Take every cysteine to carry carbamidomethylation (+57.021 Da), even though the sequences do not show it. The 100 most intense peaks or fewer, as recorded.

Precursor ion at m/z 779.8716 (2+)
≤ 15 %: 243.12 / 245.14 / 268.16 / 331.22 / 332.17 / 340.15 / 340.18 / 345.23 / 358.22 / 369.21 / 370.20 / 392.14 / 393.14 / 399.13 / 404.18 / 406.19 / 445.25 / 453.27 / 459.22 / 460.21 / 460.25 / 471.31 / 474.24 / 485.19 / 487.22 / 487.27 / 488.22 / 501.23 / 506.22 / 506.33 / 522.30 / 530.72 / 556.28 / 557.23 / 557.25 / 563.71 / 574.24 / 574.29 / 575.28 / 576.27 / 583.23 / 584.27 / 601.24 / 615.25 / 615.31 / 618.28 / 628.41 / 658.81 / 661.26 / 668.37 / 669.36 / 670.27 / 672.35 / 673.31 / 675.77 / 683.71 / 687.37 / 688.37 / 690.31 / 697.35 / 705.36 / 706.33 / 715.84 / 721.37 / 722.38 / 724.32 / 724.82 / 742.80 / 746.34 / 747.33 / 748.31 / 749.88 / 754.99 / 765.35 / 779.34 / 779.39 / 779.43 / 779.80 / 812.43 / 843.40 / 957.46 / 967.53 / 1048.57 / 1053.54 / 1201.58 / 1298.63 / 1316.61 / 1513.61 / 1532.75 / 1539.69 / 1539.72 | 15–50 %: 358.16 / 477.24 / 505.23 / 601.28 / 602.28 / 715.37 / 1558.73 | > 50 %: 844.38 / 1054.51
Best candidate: EIDFPIPGN[Deamidated]DDAVR (confidence 0.98)
Molecular formula: C68H103N17O25
Theoretical neutral mass: 1557.7311 Da
Precursor mass error: -1.6 ppm
Matched intensity: 67%
Backbone bonds with an ion: 10 of 13
Organism: Akkermansia muciniphila
Precursor neutral mass: 1557.729 Da
Peak assignments: internal IPG = 268.16; b3-H2O = 340.15; y3 = 345.23; b3 = 358.16; y4 = 460.25; a4 = 477.24; b4-H2O = 487.22; b4 = 505.23; y5 = 575.28; b5-H2O = 584.27; y12^2 = 658.81; a6 = 687.37; a6 13C = 688.37; y6 = 690.31; b6-H2O = 697.35; b6 = 715.37; y7 = 747.33; b7 = 812.43; y8 = 844.38; y9 = 957.46; y10 = 1054.51; y11 = 1201.58; y12 = 1316.61; precursor = 1558.73

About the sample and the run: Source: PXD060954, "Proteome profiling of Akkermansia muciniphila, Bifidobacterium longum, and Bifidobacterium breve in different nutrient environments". Sample origin: Akkermansia muciniphila ATCC BAA-835. Conditions of this sample: strain: ATCC BAA-835; treatment: monoculture; medium: BHI base medium; material: cell pellet; time: 24 h. Digestion protease: trypsin. For these measurements the instrument was timsTOF Pro.